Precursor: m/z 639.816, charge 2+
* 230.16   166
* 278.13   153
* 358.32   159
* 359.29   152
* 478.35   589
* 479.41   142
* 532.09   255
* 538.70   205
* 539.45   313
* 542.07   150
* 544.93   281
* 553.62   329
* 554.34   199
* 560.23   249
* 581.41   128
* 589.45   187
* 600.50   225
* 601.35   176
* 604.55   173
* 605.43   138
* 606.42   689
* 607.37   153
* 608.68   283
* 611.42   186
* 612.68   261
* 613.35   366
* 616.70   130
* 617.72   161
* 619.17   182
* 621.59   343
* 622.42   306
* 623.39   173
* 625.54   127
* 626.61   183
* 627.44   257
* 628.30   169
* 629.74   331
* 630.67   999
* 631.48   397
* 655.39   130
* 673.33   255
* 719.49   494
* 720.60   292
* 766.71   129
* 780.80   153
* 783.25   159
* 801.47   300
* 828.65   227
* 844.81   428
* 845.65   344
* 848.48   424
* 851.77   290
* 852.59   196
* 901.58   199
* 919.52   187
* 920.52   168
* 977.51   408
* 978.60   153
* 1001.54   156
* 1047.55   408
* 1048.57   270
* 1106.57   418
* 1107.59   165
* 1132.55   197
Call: TAEEEIQSLMK (prob. 0.99)
Elemental formula: C53H91N13O21S
Bond coverage: 8 of 10
Precursor neutral mass: 1277.617 Da
Ions assigned: 278.13: y2+; 478.35: y4+; 479.41: y4+ isotope; 560.23: b5+; 589.45: y10++ or y5-NH3+; 606.42: y5+; 607.37: y5+ isotope; 630.67: prec-H2O++; 655.39: b6-H2O+; 673.33: b6+; 719.49: y6+; 720.60: y6+ isotope; 801.47: b7+; 848.48: y7+; 977.51: y8+; 978.60: y8+ isotope; 1001.54: b9+; 1106.57: y9+; 1107.59: y9+ isotope; 1132.55: b10+

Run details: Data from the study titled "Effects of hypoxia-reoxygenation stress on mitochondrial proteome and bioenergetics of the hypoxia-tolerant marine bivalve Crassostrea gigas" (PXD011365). The origin of the sample is Magallana gigas. Conditions of this sample: material: gill mitochondria; extract: phosphoprotein-enriched mitochondrial proteins. Enzymatic digestion was performed using trypsin. The fragment scans are low resolution (about ±0.5 m/z).